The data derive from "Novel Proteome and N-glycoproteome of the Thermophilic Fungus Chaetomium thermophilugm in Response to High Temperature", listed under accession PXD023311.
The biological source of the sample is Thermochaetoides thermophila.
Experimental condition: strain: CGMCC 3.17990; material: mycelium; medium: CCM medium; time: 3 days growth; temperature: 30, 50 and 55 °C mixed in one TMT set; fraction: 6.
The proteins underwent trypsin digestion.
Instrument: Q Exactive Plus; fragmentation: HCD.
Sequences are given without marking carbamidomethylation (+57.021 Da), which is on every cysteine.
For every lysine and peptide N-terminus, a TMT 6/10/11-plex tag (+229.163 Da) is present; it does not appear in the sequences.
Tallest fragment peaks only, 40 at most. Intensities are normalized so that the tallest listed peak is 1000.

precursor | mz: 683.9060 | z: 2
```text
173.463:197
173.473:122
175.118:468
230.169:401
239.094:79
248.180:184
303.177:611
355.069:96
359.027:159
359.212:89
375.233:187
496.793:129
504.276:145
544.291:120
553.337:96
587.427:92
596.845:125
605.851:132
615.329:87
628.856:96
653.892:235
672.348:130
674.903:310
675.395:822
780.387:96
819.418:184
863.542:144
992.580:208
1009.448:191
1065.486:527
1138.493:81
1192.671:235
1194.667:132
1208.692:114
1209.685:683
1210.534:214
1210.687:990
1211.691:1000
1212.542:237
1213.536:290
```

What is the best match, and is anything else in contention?
KFEELSR, probability 99%

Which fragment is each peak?
175.12	y1
230.17	whole tag
375.23	y3
496.79	b4(2+)
504.28	y4
553.34	b5(2+)
587.43	b1
596.85	b6(2+)
674.90	p-H2O(2+)
675.40	p-NH3(2+)
780.39	y6
863.54	b3
992.58	b4

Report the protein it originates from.
Uncharacterized protein (CTHT_0043130, G0SAQ6, Chaetomium thermophilum), residues 697 to 703.

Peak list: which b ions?
b1, b3, b4, b5 and b6.

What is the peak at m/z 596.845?
The peak at m/z 596.845 is the ion b6(2+), which here means the first 6 residues (KFEELS), charge 2+.

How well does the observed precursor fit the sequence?
Theoretical m/z 683.9084; mass error -3.5 ppm.